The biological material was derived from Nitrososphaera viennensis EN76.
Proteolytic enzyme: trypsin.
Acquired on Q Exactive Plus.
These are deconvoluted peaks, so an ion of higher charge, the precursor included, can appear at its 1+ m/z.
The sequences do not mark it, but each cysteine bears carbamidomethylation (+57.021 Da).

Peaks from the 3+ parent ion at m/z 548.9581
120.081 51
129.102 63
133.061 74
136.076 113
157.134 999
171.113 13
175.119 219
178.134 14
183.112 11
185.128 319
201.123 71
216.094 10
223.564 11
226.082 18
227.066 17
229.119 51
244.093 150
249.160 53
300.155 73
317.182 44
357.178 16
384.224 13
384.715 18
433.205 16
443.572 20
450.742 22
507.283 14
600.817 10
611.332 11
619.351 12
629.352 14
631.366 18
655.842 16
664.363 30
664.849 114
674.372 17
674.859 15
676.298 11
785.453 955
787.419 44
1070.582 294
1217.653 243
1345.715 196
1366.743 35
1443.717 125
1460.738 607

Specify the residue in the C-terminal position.
R, that is, arginine.

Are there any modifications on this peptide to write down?
No modification to report.

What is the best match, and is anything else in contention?
1) ALDQFGIDHGLFRR, probability 99%

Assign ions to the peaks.
175.119 (y1 +R) | 785.453 (y6) | 450.742 (y7 2+ +D) | 507.283 (y8 2+ +I) | 1070.582 (y9 +G) | 1217.653 (y10 +F) | 1345.715 (y11 +Q) | 1460.738 (y12 +D) | 787.419 (y13 2+ +L) | 185.128 (b2 +AL) | 300.155 (b3 +D) | 631.366 (y5-NH3) | 384.715 (y6-NH3 2+) | 600.817 (y10-NH3 2+) | 664.849 (y11-NH3 2+) | 1443.717 (y12-NH3) | 157.134 (a2) | 171.113 (internal-GI) | 201.123 (internal-LD-CO) | 229.119 (internal-LD) | 244.093 (internal-DQ) | 357.178 (internal-LDQ) | 433.205 (internal-FGID) | 120.081 (immonium F)

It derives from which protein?
Flavin prenyltransferase UbiX (ubiX, A0A060HHC5), residues 188 to 201.

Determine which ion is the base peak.
The peak at m/z 157.134 comes from a2, that is, the first 2 residues (AL), charge 1+, minus CO.

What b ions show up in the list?
b2 and b3.

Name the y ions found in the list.
y1, y6, y7, y8, y9, y10, y11, y12 and y13.